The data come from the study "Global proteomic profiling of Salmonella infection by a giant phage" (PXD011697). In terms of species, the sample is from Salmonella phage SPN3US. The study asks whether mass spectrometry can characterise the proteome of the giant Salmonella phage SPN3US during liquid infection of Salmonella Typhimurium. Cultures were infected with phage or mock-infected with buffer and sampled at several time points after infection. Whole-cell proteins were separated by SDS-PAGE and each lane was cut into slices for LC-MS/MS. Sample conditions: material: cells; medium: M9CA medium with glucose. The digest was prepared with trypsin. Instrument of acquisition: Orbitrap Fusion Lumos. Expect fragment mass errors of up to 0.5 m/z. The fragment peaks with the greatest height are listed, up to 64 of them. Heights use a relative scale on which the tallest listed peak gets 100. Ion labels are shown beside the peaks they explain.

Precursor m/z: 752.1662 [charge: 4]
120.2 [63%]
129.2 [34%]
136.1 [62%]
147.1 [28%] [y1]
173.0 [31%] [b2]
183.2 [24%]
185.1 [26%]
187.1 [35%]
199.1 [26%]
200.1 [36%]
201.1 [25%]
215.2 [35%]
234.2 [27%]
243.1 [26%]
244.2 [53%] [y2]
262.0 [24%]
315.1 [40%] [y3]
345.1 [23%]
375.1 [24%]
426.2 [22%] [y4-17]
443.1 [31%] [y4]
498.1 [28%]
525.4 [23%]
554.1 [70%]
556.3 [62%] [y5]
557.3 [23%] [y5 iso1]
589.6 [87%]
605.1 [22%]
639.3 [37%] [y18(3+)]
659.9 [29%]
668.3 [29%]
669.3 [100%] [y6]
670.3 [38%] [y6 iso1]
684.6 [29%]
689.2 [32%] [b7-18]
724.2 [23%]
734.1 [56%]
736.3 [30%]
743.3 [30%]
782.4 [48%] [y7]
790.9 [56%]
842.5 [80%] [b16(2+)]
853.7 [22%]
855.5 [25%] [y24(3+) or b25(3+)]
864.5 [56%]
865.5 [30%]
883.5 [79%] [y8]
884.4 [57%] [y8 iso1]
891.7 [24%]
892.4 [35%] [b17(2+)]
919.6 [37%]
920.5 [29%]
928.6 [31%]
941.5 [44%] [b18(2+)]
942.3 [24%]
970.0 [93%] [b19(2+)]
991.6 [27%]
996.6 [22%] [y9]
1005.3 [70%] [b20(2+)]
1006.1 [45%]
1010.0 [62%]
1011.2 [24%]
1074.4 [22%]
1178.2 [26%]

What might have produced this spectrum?
TAPDGQHGVNLVHLEDVVGAITLLLQAPK
Confidence in the match: almost certain, 99%

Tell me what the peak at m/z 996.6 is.
m/z 996.6 = y9; the last 9 residues (ITLLLQAPK), charge 1+.

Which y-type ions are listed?
y1, y2, y3, y4, y5, y6, y7, y8, y9 and y18.

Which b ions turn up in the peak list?
b2, b16, b17, b18, b19 and b20.